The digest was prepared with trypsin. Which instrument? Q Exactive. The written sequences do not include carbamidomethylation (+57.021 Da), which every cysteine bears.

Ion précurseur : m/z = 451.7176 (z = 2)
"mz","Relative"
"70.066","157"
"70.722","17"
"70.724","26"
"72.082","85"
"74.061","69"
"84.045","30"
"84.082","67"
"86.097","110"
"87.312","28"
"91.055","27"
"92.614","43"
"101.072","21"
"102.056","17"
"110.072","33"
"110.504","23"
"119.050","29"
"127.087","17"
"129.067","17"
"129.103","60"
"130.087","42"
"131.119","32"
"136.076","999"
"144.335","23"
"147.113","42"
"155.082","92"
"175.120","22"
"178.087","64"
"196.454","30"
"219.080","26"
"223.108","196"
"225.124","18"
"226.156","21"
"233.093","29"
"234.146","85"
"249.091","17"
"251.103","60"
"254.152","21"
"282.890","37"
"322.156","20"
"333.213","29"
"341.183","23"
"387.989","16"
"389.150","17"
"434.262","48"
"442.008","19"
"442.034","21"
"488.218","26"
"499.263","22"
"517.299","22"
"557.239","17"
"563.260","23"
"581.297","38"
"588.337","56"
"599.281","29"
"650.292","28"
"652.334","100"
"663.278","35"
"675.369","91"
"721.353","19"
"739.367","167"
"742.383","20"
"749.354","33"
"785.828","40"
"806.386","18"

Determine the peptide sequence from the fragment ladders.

Precursor at m/z 451.7176 and 2+, hence neutral mass 901.421 Da.

y ions: C-terminus first, starting mass water plus a proton (19.018):
y1 147.113: +128.095 = K
y2 234.146: +87.033 = S
y3 333.213: +99.067 = V
y4 434.262: +101.049 = T
y5 581.297: +147.035 = M(+15.99)
y6 652.334: +71.037 = A
y7 739.367: +87.033 = S
Delta mass, final y ion to intact peptide (MH+): 163.06 = Y

The peptide that matches is YSAM[Oxidation]TVSK, with a calculated mass of 901.422 Da.

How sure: very strong, 99%
Peak assignments:
* 72.082 = imm V
* 74.061 = imm T
* 84.082 = imm K-NH3
* 129.103 = y1-H2O
* 130.087 = y1-NH3
* 136.076 = imm Y
* 147.113 = y1
* 219.080 = internal AM[Oxidation]
* 223.108 = a2
* 233.093 = b2-H2O
* 234.146 = y2
* 249.091 = internal M[Oxidation]T
* 251.103 = b2
* 333.213 = y3
* 434.262 = y4
* 517.299 = y5-CH4SO
* 581.297 = y5
* 588.337 = y6-CH4SO
* 652.334 = y6
* 675.369 = y7-CH4SO
* 721.353 = y7-H2O
* 739.367 = y7